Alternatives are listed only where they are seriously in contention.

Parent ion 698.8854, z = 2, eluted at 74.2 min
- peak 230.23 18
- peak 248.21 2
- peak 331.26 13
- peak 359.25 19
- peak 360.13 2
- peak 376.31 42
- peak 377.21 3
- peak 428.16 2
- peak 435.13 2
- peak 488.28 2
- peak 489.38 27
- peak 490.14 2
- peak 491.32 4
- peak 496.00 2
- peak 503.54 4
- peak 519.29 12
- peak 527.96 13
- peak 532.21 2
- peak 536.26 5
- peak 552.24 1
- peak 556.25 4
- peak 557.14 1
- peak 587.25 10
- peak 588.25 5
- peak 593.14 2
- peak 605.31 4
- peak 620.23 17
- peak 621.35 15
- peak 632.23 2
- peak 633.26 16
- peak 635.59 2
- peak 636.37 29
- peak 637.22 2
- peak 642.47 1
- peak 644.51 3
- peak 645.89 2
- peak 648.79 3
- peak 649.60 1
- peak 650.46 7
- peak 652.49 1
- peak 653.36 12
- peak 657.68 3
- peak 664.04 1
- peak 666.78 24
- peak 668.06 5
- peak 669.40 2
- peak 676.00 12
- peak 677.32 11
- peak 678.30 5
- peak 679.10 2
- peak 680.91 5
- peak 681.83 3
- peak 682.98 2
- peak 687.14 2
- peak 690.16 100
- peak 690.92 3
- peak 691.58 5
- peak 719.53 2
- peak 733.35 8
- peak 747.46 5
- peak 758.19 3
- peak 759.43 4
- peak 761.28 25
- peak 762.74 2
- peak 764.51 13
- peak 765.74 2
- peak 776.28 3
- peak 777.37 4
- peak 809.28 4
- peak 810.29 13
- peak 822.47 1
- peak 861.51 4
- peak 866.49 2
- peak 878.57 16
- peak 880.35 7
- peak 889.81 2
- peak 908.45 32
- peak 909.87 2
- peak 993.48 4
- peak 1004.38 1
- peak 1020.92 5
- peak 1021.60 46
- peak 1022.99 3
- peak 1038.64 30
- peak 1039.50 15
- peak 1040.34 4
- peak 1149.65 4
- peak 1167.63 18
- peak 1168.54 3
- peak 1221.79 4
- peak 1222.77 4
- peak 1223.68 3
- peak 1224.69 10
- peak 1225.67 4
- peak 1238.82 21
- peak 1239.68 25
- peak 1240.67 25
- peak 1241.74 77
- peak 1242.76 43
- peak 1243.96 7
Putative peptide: [TMT6plex]-EC[Carbamidomethyl]NQFLK[TMT6plex] - secure, 99%
Elemental formula: C56[13C]8H103N13[15N]2O17S | Calculated monoisotopic mass: 1395.7586 Da | Precursor mass error: -1.7 ppm | Share of listed intensity explained: 46% | Bond coverage: 6 of 6 | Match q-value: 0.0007 | Protein: WASH complex subunit 5 (PAPYR_7328, A0ABQ8UDC0) | Residues whose order the peaks leave open: none
Assignments: 376.31 = y1 +K[TMT6plex] | 489.38 = y2 +L | 636.37 = y3 +F | 764.51 = y4 +Q | 878.57 = y5 +N | 1038.64 = y6 +C[Carbamidomethyl] | 359.25 = b1 +[TMT6plex]-E | 519.29 = b2 +C[Carbamidomethyl] | 633.26 = b3 +N | 761.28 = b4 +Q | 908.45 = b5 +F | 1021.60 = b6 +L | 747.46 = y4-NH3 | 861.51 = y5-NH3 | 331.26 = a1 | 491.32 = a2 | 605.31 = a3 | 733.35 = a4 | 690.16 = precursor-H2O^2 | 360.13 = b1+i | 377.21 = y1+i | 637.22 = y3+i | 1039.50 = y6+i

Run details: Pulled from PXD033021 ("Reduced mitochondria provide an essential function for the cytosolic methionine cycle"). The material is from Paratrimastix pyriformis. Sample details: material: cells; tmt channels: differential centrifugation subcellular fractions (LOPIT). Digestion was done with trypsin. The spectra come from Orbitrap Fusion, and fragmentation was by CID. Low-resolution MS/MS; allow 0.5 m/z on fragment masses.